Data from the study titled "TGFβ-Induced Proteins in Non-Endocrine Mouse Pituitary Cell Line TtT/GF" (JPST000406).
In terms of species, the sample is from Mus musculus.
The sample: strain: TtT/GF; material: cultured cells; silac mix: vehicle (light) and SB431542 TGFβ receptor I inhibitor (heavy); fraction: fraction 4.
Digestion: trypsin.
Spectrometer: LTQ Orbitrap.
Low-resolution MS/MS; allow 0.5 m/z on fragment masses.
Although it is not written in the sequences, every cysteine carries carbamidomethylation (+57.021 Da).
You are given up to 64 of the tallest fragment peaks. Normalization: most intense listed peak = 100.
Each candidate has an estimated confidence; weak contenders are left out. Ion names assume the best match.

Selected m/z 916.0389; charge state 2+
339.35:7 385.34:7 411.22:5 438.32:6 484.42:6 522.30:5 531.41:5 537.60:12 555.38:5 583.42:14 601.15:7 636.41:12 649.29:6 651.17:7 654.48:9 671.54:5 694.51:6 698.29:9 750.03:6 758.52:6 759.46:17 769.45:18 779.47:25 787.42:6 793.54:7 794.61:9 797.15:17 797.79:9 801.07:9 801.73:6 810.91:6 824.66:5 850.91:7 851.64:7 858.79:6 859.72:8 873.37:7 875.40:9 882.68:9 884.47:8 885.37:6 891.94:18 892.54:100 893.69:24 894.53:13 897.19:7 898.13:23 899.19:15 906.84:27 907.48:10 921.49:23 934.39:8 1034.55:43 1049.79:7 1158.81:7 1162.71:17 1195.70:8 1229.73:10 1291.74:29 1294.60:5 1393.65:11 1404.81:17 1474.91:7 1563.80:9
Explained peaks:
339.35 → y3
438.32 → y4
636.41 → y6
824.66 → y8
921.49 → y9
1034.55 → y10
1162.71 → y11
1291.74 → y12
1404.81 → y13
759.46 → y14²⁺
1195.70 → b11
1294.60 → b12
1393.65 → b13
1563.80 → b15
801.07 → y15-H2O²⁺
522.30 → b5-H2O
779.47 → b7-H2O
892.54 → b8-H2O
1474.91 → b14-H2O
769.45 → a7
906.84 → p-H2O²⁺
893.69 → b8-H2O iso1
Hits:
- VLTILEQIPGMVVVADK(+6) [99%]
Modified residues: a heavy SILAC label on K17
Elemental formula: C77[13C]6H145N19O24S
Monoisotopic mass: 1830.0632 Da
Precursor error: +0.0 ppm
Explained intensity: 54%
Cleavages seen: 12 of 16
Protein: Putative phospholipase B-like 2 (Plbd2, Q3TCN2)
Residues the ladder does not order: V1-T3, G10-M11, D16-K17